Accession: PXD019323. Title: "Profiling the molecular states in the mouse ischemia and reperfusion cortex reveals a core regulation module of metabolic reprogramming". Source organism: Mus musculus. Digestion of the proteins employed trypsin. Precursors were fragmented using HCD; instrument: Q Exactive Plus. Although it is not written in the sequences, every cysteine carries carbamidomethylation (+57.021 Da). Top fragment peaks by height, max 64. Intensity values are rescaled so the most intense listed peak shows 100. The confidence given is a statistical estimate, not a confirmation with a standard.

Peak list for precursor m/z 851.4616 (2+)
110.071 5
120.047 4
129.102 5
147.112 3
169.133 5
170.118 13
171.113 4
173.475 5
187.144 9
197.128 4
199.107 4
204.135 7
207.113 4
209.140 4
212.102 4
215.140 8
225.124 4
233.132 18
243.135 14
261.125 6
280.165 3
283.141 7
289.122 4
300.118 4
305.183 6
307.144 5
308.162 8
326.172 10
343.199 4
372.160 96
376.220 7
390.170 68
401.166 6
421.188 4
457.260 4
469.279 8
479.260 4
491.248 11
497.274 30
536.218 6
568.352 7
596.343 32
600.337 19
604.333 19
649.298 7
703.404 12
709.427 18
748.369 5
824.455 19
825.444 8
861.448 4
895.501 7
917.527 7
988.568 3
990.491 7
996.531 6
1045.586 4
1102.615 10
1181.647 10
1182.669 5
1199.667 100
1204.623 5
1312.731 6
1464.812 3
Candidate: ELM(ox)IPGGAK(hib)VIDATGK
Match probability: 90%
Modified residues: oxidation on M3 and hydroxyisobutyrylation on K9
Molecular formula: C74H128N18O25S
Theoretical neutral mass: 1700.9019 Da
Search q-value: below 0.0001
From protein: Dihydropyrimidinase-related protein 5 (Dpysl5, Q9EQF6)
Residues whose order the peaks leave open: E1-L2
Ion assignments: 1199.667 is y(12); 372.160 is b(3)-H2O; 390.170 is b(3); 596.343 is internal PGGAK(hib)V; 497.274 is internal PGGAK(hib); 600.337 is y(12)(2+); 604.333 is y(6); 233.132 is internal LM(ox)-CO; 243.135 is b(2); 703.404 is y(7); 491.248 is y(5); 326.172 is b(3)-CH4SO; 1102.615 is y(11); 1181.647 is y(12)-H2O; 215.140 is a(2); 204.135 is y(2); 283.141 is internal PGGA; 917.527 is y(8); 376.220 is y(4); 261.125 is internal LM(ox); 305.183 is y(3); 129.102 is y(1)-H2O; 343.199 is internal GAK(hib); 212.102 is internal PGG; 1045.586 is y(10); 225.124 is b(2)-H2O; 988.568 is y(9); 147.112 is y(1)